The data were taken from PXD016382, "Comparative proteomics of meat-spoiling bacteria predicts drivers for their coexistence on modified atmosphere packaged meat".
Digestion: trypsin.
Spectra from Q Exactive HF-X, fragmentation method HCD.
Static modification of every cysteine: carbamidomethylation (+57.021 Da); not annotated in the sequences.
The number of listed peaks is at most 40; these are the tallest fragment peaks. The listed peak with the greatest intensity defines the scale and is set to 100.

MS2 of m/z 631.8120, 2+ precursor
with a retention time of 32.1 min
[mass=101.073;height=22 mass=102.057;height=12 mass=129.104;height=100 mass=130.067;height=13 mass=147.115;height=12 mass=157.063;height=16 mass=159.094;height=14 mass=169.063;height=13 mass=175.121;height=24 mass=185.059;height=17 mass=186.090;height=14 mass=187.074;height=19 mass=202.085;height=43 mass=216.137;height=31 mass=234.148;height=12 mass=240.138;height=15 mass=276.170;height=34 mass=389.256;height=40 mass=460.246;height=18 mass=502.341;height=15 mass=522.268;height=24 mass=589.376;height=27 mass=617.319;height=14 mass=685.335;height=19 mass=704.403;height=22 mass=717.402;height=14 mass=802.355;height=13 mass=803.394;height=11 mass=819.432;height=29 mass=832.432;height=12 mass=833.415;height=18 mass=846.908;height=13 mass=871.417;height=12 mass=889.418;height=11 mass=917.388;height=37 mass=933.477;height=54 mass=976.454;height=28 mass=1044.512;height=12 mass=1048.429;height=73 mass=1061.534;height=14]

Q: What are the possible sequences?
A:
- SNQNDDSIITR (prob. 99%)

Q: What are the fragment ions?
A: 101.073 = Q immonium, 175.121 = y1, 185.059 = b2-17, 202.085 = b2, 276.170 = y2, 389.256 = y3, 502.341 = y4, 522.268 = y9-18(2+), 589.376 = y5, 704.403 = y6, 819.432 = y7, 933.477 = y8, 1044.512 = y9-17, 1061.534 = y9

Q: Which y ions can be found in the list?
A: y1, y2, y3, y4, y5, y6, y7, y8 and y9.

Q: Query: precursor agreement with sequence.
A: Calculated m/z 631.8022 implies an error of +15.5 ppm.

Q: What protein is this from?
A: MBL fold metallo-hydrolase (MX635_13610, A0AAW8RCD9, Carnobacterium divergens), residues 218 to 228 (not unique: other genes encoding it, 1).